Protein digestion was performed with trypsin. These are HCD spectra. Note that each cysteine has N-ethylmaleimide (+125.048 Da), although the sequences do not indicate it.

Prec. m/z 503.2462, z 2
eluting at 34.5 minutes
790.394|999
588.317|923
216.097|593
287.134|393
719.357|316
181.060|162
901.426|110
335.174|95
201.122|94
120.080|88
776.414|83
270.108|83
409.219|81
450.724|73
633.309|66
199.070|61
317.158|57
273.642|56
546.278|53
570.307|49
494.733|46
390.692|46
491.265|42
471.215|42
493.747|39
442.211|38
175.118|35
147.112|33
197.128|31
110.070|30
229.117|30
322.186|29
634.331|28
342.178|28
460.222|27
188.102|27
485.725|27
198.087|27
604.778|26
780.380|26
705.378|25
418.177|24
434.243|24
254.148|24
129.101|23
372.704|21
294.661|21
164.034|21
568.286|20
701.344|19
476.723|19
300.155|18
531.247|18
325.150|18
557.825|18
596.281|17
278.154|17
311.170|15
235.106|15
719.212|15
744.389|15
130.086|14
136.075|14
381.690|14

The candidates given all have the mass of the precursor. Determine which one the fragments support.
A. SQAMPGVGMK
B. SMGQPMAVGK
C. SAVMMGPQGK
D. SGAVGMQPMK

A
Matches (b and y ions) = 12 for A, 1 for B, 1 for C and 4 for D.

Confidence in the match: 0.99
Peak assignments: 790.39 y8, 588.32 y6, 216.10 b2, 287.13 b3, 719.36 y7, 901.43 y9-NH3, 335.17 y3, 270.11 b3-NH3, 199.07 b2-NH3, 494.73 p-NH3^2, 491.27 y5, 442.21 int PGVGM, 147.11 y1, 188.10 a2, 198.09 b2-H2O, 418.18 b4, 434.24 y4, 254.15 int PGV, 129.10 y1-H2O, 294.66 y6^2, 278.15 y2, 311.17 int PGVG, 130.09 y1-NH3